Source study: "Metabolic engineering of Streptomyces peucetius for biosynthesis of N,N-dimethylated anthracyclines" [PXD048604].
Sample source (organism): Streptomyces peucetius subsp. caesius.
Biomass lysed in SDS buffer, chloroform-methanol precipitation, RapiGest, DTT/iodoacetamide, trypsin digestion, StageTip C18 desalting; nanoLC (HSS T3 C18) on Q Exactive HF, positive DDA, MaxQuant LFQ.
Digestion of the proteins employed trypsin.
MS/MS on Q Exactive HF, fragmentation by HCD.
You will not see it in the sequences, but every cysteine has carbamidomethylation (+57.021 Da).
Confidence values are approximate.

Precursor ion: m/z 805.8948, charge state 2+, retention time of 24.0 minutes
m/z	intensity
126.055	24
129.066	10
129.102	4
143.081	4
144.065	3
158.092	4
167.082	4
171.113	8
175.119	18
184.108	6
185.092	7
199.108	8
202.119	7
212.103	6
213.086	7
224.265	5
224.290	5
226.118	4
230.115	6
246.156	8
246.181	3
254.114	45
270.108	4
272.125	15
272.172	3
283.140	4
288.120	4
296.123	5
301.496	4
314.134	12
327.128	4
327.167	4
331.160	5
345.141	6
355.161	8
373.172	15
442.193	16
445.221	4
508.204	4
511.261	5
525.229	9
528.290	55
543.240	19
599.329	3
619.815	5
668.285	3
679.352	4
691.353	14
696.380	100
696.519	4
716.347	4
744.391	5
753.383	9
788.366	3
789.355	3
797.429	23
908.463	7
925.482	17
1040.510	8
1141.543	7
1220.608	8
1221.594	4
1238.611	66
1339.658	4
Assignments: 175.119 (y1+), 246.156 (y2+), 528.290 (y5+), 599.329 (y6+), 696.380 (y7+), 797.429 (y8+), 925.482 (y9+), 1040.510 (y10+), 1141.543 (y11+), 1238.611 (y12+), 619.815 (y12++), 1339.658 (y13+), 144.065 (b1+), 272.125 (b2+), 373.172 (b3+), 158.092 (y1-NH3+), 511.261 (y5-NH3+), 679.352 (y7-NH3+), 908.463 (y9-NH3+), 1220.608 (y12-H2O+), 1221.594 (y12-NH3+), 254.114 (b2-H2O+), 355.161 (b3-H2O+), 668.285 (b6-H2O+), 171.113 (internal TP-CO), 199.108 (internal TP), 202.119 (internal QT-CO), 212.103 (internal QT-H2O), 226.118 (internal APG), 230.115 (internal QT), 283.140 (internal PGQ), 296.123 (internal PTD-H2O), 314.134 (internal PTD), 327.128 (internal TDQ-H2O), 327.167 (internal QTP), 345.141 (internal TDQ), 442.193 (internal PTDQ), 543.240 (internal PTDQT)
Candidate sequences: {"[Acetyl]-TQTPTDQTPAPGQAR": "secure"}
Modifications: acetylation on the N-terminus | Formula: C66H107N21O26 | Precursor error: +3.4 ppm | Intensity explained: 77% | Cleavages seen: 12 of 14 | Source protein: PhoH-like protein (OGH68_11515, A0ABY6I501) | Protein positions: 2-16 | Order taken from the database: P11-Q13